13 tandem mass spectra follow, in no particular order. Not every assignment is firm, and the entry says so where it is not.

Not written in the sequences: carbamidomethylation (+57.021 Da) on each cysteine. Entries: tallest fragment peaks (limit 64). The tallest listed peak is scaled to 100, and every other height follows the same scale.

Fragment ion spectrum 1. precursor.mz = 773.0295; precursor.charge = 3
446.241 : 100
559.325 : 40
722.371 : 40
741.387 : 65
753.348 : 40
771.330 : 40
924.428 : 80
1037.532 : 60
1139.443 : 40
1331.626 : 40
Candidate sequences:
- VIGTATS[Phospho]ENGAQAISDYLGANGK (prob. 0.40)
- VIGTAT[Phospho]SENGAQAISDYLGANGK (prob. 0.25)
- VIGT[Phospho]ATSENGAQAISDYLGANGK (prob. 0.20)
The site of the modification is ambiguous.
Peak identities, taking the likeliest candidate:
446.241 : 100 (y5)
559.325 : 40 (y6)
722.371 : 40 (y7)
741.387 : 65 (b8-H3PO4)
753.348 : 40 (unassigned)
771.330 : 40 (unassigned)
924.428 : 80 (y9)
1037.532 : 60 (y10)
1139.443 : 40 (unassigned)
1331.626 : 40 (unassigned)

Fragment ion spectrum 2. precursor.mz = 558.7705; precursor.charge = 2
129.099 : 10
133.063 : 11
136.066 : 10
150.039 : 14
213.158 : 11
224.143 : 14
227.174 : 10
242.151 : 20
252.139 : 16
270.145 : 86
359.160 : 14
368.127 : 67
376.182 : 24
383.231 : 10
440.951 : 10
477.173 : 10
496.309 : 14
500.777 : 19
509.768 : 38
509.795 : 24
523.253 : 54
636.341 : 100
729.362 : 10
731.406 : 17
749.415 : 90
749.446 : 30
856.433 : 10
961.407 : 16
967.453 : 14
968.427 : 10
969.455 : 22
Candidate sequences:
- S[Phospho]SLLLFNDK (prob. 0.50)
- SS[Phospho]LLLFNDK (prob. 0.45)
The site of the modification is ambiguous.
Peak identities, taking the likeliest candidate:
129.099 : 10 (unassigned)
133.063 : 11 (unassigned)
136.066 : 10 (unassigned)
150.039 : 14 (unassigned)
213.158 : 11 (unassigned)
224.143 : 14 (unassigned)
227.174 : 10 (internal-LL)
242.151 : 20 (unassigned)
252.139 : 16 (unassigned)
270.145 : 86 (b3-H3PO4)
359.160 : 14 (y3-NH3)
368.127 : 67 (b3)
376.182 : 24 (y3)
383.231 : 10 (b4-H3PO4)
440.951 : 10 (unassigned)
477.173 : 10 (unassigned)
496.309 : 14 (b5-H3PO4)
500.777 : 19 (unassigned)
509.768 : 38 (unassigned)
509.795 : 24 (unassigned)
523.253 : 54 (y4)
636.341 : 100 (y5)
729.362 : 10 (unassigned)
731.406 : 17 (y6-H2O)
749.415 : 90 (y6)
749.446 : 30 (unassigned)
856.433 : 10 (unassigned)
961.407 : 16 (unassigned)
967.453 : 14 (unassigned)
968.427 : 10 (unassigned)
969.455 : 22 (unassigned)

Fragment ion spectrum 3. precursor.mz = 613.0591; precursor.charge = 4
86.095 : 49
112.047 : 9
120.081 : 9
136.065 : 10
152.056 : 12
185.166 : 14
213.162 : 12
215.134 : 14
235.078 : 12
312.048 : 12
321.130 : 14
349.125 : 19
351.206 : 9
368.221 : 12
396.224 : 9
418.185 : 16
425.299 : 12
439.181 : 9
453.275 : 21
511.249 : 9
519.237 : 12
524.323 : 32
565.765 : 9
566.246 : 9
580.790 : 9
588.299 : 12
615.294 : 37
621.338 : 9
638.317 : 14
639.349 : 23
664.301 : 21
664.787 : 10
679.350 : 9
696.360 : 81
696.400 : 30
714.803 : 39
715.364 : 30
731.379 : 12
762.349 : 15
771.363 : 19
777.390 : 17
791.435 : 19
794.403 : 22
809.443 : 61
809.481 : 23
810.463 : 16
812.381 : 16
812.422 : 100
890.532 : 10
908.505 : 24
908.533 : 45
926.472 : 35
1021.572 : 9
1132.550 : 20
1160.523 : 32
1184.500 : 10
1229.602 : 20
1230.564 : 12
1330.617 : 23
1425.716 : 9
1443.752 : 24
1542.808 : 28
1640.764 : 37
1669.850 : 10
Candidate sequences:
- KGGPLADGIVITPS[Phospho]HNPPEDGGIK (prob. 0.98)
Theoretical neutral mass: 2448.2050 Da
Peak identities:
86.095 : 49 (imm L/I)
112.047 : 9 (unassigned)
120.081 : 9 (unassigned)
136.065 : 10 (unassigned)
152.056 : 12 (unassigned)
185.166 : 14 (internal-IV-CO)
213.162 : 12 (internal-IV)
215.134 : 14 (unassigned)
235.078 : 12 (unassigned)
312.048 : 12 (unassigned)
321.130 : 14 (unassigned)
349.125 : 19 (unassigned)
351.206 : 9 (unassigned)
368.221 : 12 (unassigned)
396.224 : 9 (b9-H2O(2+))
418.185 : 16 (unassigned)
425.299 : 12 (unassigned)
439.181 : 9 (internal-PPED)
453.275 : 21 (b5)
511.249 : 9 (unassigned)
519.237 : 12 (unassigned)
524.323 : 32 (b6)
565.765 : 9 (unassigned)
566.246 : 9 (unassigned)
580.790 : 9 (unassigned)
588.299 : 12 (unassigned)
615.294 : 37 (y12-H3PO4(2+))
621.338 : 9 (b7-H2O)
638.317 : 14 (unassigned)
639.349 : 23 (b7)
664.301 : 21 (unassigned)
664.787 : 10 (unassigned)
679.350 : 9 (b8-NH3)
696.360 : 81 (b8)
696.400 : 30 (unassigned)
714.803 : 39 (y13(2+))
715.364 : 30 (y7)
731.379 : 12 (unassigned)
762.349 : 15 (y14-H2O(2+))
771.363 : 19 (y14(2+))
777.390 : 17 (unassigned)
791.435 : 19 (b9-H2O)
794.403 : 22 (y8-H2O)
809.443 : 61 (b9)
809.481 : 23 (unassigned)
810.463 : 16 (unassigned)
812.381 : 16 (y15-NH3(2+))
812.422 : 100 (y8)
890.532 : 10 (unassigned)
908.505 : 24 (unassigned)
908.533 : 45 (b10)
926.472 : 35 (y9)
1021.572 : 9 (unassigned)
1132.550 : 20 (y22(2+))
1160.523 : 32 (unassigned)
1184.500 : 10 (unassigned)
1229.602 : 20 (y12-H3PO4)
1230.564 : 12 (unassigned)
1330.617 : 23 (y13-H3PO4)
1425.716 : 9 (unassigned)
1443.752 : 24 (unassigned)
1542.808 : 28 (y15-H3PO4)
1640.764 : 37 (y15)
1669.850 : 10 (unassigned)

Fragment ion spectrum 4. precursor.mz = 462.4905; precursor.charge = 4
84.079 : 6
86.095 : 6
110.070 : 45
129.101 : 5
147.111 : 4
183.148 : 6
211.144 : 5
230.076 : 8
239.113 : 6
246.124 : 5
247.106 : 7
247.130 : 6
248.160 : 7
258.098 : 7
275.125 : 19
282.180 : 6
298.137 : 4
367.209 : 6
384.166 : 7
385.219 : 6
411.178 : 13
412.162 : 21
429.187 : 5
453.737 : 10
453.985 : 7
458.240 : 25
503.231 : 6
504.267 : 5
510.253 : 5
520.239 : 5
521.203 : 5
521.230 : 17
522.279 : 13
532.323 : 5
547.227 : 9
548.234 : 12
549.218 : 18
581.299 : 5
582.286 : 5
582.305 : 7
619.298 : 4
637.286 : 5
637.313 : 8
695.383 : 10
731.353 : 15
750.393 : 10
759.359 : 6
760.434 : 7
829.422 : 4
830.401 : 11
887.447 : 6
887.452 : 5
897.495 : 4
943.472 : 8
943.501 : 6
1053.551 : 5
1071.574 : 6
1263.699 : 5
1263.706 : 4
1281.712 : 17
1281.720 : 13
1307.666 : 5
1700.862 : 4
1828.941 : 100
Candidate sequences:
- QYHHPLAIHLDHHTK (prob. 0.99)
Theoretical neutral mass: 1845.9387 Da | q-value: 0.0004
Peak identities:
84.079 : 6 (unassigned)
86.095 : 6 (imm L/I)
110.070 : 45 (imm H)
129.101 : 5 (y1-H2O)
147.111 : 4 (y1)
183.148 : 6 (internal-PL-CO)
211.144 : 5 (internal-PL)
230.076 : 8 (unassigned)
239.113 : 6 (internal-HT)
246.124 : 5 (unassigned)
247.106 : 7 (unassigned)
247.130 : 6 (internal-HH-CO)
248.160 : 7 (y2)
258.098 : 7 (unassigned)
275.125 : 19 (internal-HH)
282.180 : 6 (internal-PLA)
298.137 : 4 (unassigned)
367.209 : 6 (y3-H2O)
384.166 : 7 (unassigned)
385.219 : 6 (y3)
411.178 : 13 (b3-H2O)
412.162 : 21 (b3-NH3)
429.187 : 5 (b3)
453.737 : 10 (unassigned)
453.985 : 7 (unassigned)
458.240 : 25 (precursor-NH3(4+))
503.231 : 6 (unassigned)
504.267 : 5 (y4-H2O)
510.253 : 5 (unassigned)
520.239 : 5 (unassigned)
521.203 : 5 (unassigned)
521.230 : 17 (unassigned)
522.279 : 13 (y4)
532.323 : 5 (internal-PLAIH)
547.227 : 9 (unassigned)
548.234 : 12 (b4-H2O)
549.218 : 18 (b4-NH3)
581.299 : 5 (unassigned)
582.286 : 5 (unassigned)
582.305 : 7 (unassigned)
619.298 : 4 (y5-H2O)
637.286 : 5 (unassigned)
637.313 : 8 (y5)
695.383 : 10 (unassigned)
731.353 : 15 (unassigned)
750.393 : 10 (y6)
759.359 : 6 (b6-NH3)
760.434 : 7 (unassigned)
829.422 : 4 (b7-H2O)
830.401 : 11 (b7-NH3)
887.447 : 6 (y7)
887.452 : 5 (unassigned)
897.495 : 4 (unassigned)
943.472 : 8 (b8-NH3)
943.501 : 6 (unassigned)
1053.551 : 5 (y9-H2O)
1071.574 : 6 (y9)
1263.699 : 5 (y11-H2O)
1263.706 : 4 (unassigned)
1281.712 : 17 (y11)
1281.720 : 13 (unassigned)
1307.666 : 5 (b11-H2O)
1700.862 : 4 (b14)
1828.941 : 100 (unassigned)

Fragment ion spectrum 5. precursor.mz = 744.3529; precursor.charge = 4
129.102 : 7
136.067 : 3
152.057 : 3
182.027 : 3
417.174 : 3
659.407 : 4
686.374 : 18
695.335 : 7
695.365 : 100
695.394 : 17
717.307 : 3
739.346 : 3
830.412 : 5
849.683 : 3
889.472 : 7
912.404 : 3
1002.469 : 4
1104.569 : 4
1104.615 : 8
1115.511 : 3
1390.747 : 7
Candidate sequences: unidentified

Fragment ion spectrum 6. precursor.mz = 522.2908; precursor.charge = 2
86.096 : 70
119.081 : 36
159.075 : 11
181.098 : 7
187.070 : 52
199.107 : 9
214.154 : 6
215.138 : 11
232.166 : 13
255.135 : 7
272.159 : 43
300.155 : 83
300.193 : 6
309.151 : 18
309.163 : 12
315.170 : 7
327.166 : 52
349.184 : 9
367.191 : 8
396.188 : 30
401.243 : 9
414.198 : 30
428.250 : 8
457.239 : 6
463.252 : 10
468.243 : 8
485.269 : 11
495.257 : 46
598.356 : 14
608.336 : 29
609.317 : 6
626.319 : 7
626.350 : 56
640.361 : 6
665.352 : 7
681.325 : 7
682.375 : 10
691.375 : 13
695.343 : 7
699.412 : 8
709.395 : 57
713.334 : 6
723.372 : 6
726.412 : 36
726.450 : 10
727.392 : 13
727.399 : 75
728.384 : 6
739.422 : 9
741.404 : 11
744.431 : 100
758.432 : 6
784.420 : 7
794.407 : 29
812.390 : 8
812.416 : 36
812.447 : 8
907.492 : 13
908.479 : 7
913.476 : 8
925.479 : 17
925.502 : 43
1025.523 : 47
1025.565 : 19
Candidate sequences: not identified

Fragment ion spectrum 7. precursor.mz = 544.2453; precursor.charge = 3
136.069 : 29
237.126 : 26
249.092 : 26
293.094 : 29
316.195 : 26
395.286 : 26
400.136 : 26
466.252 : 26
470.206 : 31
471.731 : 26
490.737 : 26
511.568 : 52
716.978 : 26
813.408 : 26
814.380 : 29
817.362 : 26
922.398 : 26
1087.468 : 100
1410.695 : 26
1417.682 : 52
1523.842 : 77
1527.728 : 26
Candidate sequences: unknown

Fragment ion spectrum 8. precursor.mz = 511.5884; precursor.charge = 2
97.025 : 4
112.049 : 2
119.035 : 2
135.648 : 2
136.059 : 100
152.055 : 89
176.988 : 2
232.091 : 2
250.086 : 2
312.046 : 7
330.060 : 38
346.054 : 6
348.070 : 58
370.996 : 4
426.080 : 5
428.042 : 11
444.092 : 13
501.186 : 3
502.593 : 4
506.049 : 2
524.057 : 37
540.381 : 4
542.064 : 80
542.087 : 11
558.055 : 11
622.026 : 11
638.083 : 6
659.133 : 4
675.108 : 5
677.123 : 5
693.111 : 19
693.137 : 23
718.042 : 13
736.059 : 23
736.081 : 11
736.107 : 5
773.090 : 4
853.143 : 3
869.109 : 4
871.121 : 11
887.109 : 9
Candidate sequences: unknown

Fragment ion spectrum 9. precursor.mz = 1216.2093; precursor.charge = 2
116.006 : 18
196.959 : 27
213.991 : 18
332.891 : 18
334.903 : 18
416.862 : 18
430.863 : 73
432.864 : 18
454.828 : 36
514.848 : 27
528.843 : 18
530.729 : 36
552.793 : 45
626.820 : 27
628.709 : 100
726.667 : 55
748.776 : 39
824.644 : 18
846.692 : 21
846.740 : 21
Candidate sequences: no reliable match

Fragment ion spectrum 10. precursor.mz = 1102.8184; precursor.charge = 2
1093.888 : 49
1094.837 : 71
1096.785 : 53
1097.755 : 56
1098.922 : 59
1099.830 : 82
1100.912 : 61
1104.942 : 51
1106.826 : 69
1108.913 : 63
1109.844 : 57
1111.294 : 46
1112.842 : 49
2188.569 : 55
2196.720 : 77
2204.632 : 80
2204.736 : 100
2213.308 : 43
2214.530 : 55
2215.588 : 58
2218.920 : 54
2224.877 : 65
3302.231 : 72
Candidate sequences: no reliable match

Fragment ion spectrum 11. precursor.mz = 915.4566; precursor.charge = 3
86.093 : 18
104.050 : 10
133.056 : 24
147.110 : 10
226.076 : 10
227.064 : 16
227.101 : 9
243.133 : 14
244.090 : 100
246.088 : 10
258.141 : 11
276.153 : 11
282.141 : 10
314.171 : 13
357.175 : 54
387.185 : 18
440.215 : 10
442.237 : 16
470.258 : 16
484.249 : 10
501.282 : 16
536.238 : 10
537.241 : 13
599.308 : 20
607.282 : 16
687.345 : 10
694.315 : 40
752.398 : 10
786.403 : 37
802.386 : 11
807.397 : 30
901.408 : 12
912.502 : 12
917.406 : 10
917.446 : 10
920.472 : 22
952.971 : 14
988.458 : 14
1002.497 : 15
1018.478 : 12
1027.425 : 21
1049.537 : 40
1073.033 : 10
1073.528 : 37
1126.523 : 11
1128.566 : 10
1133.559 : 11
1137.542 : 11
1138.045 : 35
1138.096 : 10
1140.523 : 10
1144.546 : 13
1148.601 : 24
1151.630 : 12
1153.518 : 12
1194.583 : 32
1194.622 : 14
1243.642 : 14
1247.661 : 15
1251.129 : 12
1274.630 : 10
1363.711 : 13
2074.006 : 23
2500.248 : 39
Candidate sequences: none found

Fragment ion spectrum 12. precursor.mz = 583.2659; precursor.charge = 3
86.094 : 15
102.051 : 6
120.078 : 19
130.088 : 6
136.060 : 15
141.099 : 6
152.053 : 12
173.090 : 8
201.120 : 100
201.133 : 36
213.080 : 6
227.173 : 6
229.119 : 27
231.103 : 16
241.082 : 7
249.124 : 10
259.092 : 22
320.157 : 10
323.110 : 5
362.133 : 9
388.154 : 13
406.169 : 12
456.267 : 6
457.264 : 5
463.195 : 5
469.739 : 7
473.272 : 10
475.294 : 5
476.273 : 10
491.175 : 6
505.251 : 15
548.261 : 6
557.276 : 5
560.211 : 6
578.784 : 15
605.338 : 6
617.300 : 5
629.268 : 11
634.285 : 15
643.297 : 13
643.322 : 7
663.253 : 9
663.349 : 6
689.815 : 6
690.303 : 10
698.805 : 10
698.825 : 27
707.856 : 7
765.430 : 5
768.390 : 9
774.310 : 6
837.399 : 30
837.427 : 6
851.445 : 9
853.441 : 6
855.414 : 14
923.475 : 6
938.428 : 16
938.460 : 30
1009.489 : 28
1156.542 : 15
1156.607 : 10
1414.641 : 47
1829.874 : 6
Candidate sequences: no confident match

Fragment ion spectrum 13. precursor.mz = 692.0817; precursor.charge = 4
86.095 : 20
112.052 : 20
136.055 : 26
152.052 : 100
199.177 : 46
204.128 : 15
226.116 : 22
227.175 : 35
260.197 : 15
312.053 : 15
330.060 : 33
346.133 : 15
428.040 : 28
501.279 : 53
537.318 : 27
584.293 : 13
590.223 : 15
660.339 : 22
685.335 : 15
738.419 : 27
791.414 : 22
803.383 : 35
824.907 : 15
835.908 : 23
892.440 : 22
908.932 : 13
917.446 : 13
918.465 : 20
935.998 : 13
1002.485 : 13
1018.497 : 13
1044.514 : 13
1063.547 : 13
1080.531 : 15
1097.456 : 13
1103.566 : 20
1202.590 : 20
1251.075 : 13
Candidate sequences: none found

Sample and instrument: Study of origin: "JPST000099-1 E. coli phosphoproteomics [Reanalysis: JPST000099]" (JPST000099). Taxon: Escherichia coli. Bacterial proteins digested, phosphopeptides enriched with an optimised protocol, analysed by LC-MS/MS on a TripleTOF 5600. Peptides were produced with trypsin as the protease. The mass spectrometer was TripleTOF 5600.